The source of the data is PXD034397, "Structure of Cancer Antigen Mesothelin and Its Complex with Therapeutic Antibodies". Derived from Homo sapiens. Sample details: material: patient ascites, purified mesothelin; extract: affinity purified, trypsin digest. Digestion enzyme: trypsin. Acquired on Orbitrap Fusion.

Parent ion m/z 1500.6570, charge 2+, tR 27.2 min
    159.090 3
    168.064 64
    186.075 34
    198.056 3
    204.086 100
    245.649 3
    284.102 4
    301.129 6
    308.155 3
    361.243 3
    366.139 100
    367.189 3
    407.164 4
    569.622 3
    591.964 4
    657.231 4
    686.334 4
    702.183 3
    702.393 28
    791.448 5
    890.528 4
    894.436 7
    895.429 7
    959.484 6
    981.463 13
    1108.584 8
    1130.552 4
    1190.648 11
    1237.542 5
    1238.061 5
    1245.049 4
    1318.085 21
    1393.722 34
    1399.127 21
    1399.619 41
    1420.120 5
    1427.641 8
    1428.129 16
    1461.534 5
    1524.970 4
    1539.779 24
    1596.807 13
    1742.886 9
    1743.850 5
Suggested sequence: WN[Glycan:HexNAc5Hex4Fuc1]VTSLETLK
Confidence: high, 90%
Mods: an N-glycan of composition HexNAc5Hex4Fuc1 on N2
Molecular formula: C124H202N18O66
Share of listed intensity explained: 63%
From protein: Mesothelin (MSLN, Q13421)
Location: 387-396
Precursor neutral mass: 2999.299 Da
Explained peaks:
159.090  imm W
168.064  HexNAc-2H2O oxonium
186.075  HexNAc-H2O oxonium
204.086  HexNAc oxonium
284.102  b(2)-NH3
301.129  b(2)
361.243  y(3)
366.139  HexHexNAc oxonium
791.448  y(7)
890.528  y(8)
1190.648  Y0
1393.722  Y1
1539.779  Y1+Fuc
1596.807  Y2
1742.886  Y2+Fuc